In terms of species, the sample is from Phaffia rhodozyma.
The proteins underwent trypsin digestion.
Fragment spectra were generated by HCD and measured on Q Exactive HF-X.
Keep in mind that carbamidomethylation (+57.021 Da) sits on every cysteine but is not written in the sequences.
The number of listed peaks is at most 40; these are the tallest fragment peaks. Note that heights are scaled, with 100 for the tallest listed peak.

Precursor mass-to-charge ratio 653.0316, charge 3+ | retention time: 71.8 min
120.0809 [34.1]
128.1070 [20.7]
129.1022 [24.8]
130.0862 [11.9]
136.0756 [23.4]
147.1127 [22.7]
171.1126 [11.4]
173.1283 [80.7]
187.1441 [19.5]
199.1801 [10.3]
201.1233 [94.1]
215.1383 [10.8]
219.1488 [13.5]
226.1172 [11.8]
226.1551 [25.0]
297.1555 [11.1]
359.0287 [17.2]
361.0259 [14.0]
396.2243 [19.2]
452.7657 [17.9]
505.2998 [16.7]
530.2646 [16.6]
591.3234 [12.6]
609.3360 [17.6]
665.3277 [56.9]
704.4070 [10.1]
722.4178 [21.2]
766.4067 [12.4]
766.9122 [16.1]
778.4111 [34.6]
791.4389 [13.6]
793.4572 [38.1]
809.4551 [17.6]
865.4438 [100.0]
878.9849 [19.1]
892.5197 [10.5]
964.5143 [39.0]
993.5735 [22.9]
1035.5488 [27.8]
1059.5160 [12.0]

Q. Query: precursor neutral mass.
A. 1956.073 Da; that is (m/z − 1.00728) times 3.

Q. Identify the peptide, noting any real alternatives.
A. VTPKPQASLAVSLCSSALK, very high

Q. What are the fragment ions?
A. y8+ (865.4438) | b2+ (201.1233) | a2+ (173.1283) | y6+ (665.3277) | y9+ (964.5143) | y7+ (778.4111) | y10+ (1035.5488) | internal-PK (226.1551) | y1-H2O+ (129.1022) | b10+ (993.5735) | y1+ (147.1127) | b7+ (722.4178) | b8-H2O++ (396.2243) | y17++ (878.9849) | b9-H2O++ (452.7657) | b8+ (809.4551) | y12-H2O++ (609.3360) | y5+ (505.2998) | y15++ 13C (766.9122) | b8-H2O+ (791.4389) | y15++ (766.4067) | y1-NH3+ (130.0862) | internal-PQ (226.1172) | internal-AV (171.1126) | internal-PQA (297.1555) | b7-H2O+ (704.4070)

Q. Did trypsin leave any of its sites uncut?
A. No site was missed.

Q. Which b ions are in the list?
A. b2, b7, b8 and b10.

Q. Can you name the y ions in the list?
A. y1, y5, y6, y7, y8, y9, y10, y15 and y17.